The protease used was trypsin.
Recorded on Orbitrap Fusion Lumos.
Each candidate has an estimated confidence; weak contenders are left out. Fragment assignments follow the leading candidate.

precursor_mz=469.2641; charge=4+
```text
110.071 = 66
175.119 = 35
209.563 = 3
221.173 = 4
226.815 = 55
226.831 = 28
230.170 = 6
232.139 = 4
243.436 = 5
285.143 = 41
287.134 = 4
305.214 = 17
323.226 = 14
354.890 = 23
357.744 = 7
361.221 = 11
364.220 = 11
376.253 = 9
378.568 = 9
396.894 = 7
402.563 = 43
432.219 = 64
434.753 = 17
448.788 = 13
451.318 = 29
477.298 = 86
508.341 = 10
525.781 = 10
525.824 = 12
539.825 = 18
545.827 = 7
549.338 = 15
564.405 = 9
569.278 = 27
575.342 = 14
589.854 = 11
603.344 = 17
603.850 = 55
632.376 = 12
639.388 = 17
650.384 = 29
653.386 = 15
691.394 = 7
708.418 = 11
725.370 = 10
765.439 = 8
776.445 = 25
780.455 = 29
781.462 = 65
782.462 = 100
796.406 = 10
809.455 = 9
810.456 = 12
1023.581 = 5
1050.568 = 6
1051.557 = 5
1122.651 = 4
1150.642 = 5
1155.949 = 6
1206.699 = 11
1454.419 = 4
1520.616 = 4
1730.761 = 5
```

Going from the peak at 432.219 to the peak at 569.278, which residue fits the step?
The distance between the peaks is 137.059, which fits the residue mass of histidine (H), 137.059.

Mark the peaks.
110.07 (immonium H) | 432.22 (y4) | 603.85 (b8^2+) | 285.14 (y5^2+) | 175.12 (y1) | 569.28 (y5) | 539.83 (b6^2+) | 434.75 (b4^2+) | 305.21 (cleaved tag) | 653.39 (b9^2+) | 575.34 (b7^2+) | 1206.70 (b8) | 361.22 (b3^2+) | 725.37 (y7) | 796.41 (y8) | 287.13 (y2-17)

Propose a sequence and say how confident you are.
- [TMTpro]-PYRFPLAGVHGAER (99%)

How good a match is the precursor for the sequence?
Using the theoretical m/z of 469.2644, one obtains an error of -0.6 ppm.

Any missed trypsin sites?
Missed sites: 1, after R3.

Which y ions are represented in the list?
y1, y4, y5, y7 and y8.